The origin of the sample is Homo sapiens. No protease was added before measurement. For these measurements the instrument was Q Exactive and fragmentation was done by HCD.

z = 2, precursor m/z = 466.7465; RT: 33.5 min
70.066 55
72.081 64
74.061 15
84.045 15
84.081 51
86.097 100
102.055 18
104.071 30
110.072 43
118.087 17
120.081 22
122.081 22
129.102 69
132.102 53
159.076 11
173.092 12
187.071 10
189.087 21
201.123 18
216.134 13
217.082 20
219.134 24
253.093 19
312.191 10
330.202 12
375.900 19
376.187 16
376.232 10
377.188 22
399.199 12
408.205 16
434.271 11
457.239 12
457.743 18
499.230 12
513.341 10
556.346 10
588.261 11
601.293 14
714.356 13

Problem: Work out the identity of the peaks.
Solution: 72.081 is imm(V), 74.061 is imm(T), 84.081 is imm(K-NH3), 110.072 is imm(H), 118.087 is y1, 120.081 is imm(F), 201.123 is y2-H2O, 219.134 is y2, 253.093 is b2, 330.202 is y3-NH3, 399.199 is b7-H2O 2+, 408.205 is b7 2+, 457.743 is prec-H2O 2+, 499.230 is b4, 714.356 is b6

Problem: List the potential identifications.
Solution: HDFVSKTV (confidence 98%)

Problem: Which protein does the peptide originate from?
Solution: Rac GTPase-activating protein 1 (RACGAP1, Q9H0H5), residues 287 to 294.

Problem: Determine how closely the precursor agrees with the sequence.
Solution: The computed m/z is 466.7454; the error is therefore +2.3 ppm.

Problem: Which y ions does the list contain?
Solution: y1 and y2.

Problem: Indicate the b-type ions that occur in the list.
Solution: b2, b4, b6 and b7.